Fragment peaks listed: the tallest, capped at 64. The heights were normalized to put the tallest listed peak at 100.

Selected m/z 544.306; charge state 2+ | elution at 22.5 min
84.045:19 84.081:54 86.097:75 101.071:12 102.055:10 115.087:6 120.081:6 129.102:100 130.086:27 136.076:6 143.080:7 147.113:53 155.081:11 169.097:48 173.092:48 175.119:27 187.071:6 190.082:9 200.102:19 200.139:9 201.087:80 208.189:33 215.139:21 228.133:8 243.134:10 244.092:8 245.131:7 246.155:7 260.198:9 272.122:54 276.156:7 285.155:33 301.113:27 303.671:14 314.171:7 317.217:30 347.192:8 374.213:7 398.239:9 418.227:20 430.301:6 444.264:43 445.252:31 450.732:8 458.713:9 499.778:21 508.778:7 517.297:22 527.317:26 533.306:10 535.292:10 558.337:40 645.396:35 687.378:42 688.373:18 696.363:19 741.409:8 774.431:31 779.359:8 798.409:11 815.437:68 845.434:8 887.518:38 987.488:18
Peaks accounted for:
y1 147.113
y2 276.156
y3 347.192
y4 418.227
y5 517.297
y6 645.396
y7 774.431
y8 887.518
y8²⁺ 444.264
y9²⁺ 508.778
b2 201.087
b3 314.171
b7 741.409
y1-H2O 129.102
y1-NH3 130.086
y9-H2O²⁺ 499.778
a2 173.092
parent-H2O²⁺ 535.292
int. AAE 272.122
immonium E-H2O 84.045
immonium K-NH3 84.081
immonium L/I 86.097
immonium E 102.055
Putative peptide: AELEKVAAEK
Assignment confidence: 0.99
Could also be: none in contention
Mods: none; Calculated mass: 1086.5921 Da; Intensity explained: 52%; Neutral mass: 1086.597 Da

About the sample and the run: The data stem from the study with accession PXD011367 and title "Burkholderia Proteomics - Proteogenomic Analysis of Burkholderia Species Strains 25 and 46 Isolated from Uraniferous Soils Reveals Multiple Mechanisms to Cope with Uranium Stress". The specimen is from Burkholderia sp. H5.7(2011). Conditions of this sample: strain: SRS-46; genome: SAMN08567954; material: cells; treatment: untreated (no uranium); dose: 0 µM uranium; time: 1 day; medium: 4 M medium with 0.04% yeast extract. Digestion protease: trypsin. Mass spectrometer used: Q Exactive.